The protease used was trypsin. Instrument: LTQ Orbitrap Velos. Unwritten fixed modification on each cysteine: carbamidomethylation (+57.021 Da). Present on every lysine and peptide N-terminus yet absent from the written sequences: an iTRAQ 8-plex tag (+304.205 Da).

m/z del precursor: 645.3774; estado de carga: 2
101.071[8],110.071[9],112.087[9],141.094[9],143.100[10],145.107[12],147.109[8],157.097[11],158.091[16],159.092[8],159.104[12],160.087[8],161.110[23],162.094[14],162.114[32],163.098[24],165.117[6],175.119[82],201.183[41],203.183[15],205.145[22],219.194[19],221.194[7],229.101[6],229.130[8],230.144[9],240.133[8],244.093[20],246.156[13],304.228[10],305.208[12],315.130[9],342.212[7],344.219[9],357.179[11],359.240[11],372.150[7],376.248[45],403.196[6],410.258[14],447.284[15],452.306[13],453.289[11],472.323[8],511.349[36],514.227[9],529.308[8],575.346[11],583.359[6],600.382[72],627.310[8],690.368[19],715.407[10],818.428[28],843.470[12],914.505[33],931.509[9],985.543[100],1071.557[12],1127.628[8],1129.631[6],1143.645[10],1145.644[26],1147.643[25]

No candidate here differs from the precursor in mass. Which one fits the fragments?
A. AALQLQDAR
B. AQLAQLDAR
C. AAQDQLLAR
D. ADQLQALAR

AAQDQLLAR, listed as C. For the b and y ions, the match counts are 6 for A, 4 for B, 14 for C and 6 for D.

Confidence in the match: high
Peak annotations: 175.12 is y_1, 246.16 is y_2, 359.24 is y_3, 472.32 is y_4, 600.38 is y_5, 715.41 is y_6, 843.47 is y_7, 914.51 is y_8, 376.25 is b_1, 447.28 is b_2, 575.35 is b_3, 690.37 is b_4, 818.43 is b_5, 931.51 is b_6, 158.09 is y_1-17, 229.13 is y_2-17, 342.21 is y_3-17, 583.36 is y_5-17, 315.13 is internal AQD, 357.18 is internal DQL, 372.15 is internal QDQ, 101.07 is imm Q, 112.09 is imm R-17